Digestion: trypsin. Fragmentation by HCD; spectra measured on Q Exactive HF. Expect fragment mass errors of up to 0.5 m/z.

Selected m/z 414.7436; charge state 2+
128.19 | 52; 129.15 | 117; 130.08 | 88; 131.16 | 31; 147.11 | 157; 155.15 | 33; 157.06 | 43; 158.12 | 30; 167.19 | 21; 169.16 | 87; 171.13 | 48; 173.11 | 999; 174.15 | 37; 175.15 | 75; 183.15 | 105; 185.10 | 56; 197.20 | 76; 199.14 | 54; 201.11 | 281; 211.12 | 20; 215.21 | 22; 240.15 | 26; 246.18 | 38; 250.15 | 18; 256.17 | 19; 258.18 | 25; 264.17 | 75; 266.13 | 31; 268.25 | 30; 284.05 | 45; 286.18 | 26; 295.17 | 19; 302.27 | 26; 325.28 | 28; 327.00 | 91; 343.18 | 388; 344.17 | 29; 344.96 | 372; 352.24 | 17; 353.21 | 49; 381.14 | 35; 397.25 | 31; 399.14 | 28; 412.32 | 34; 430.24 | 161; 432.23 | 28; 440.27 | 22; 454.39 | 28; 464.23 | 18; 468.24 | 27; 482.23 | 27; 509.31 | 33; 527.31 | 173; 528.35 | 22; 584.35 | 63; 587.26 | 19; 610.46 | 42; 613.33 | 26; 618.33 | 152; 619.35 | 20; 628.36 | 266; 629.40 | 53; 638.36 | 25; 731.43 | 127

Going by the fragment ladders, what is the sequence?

The 2+ precursor at m/z 414.7436 corresponds to a neutral mass of 827.473 Da.

The y series goes from the C-terminus, and its starting value is water plus a proton (19.018):
y1 147.11: +128.09 = K/Q
y2 246.18: +99.07 = V
y3 343.18: +97.00 = P
y4 430.24: +87.06 = S
y5 527.31: +97.07 = P
y6 628.36: +101.05 = T
Between the last y ion and the whole peptide (MH+): 200.12 = a gap that may be A + E, or L/I + S, or T + V (this step gives no order)

The b series is read from the N-terminus and starts from a proton (1.007):
b2 201.11: +200.10 = a gap that may be A + E, or L/I + S, or T + V (this step gives no order)
b3 302.27: +101.16 = T
b4 399.14: +96.87 = P

The steps fix <200.10>TPSPV(K/Q), where a mass stands for residues that they leave open.

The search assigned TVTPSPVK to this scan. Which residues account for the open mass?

TV accounts for the 200.10 gap (calc. 200.116).
The whole peptide comes to 827.475 Da, against 827.473 measured.

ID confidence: firm, 99%
Fragment matches: 129.15 -> y1-H2O, 147.11 -> y1, 173.11 -> a2, 183.15 -> b2-H2O, 201.11 -> b2, 246.18 -> y2, 302.27 -> b3, 325.28 -> y3-H2O, 343.18 -> y3, 381.14 -> b4-H2O, 399.14 -> b4, 412.32 -> y4-H2O, 430.24 -> y4, 468.24 -> b5-H2O, 509.31 -> y5-H2O, 527.31 -> y5, 528.35 -> y5 M+1, 628.36 -> y6, 629.40 -> y6 M+1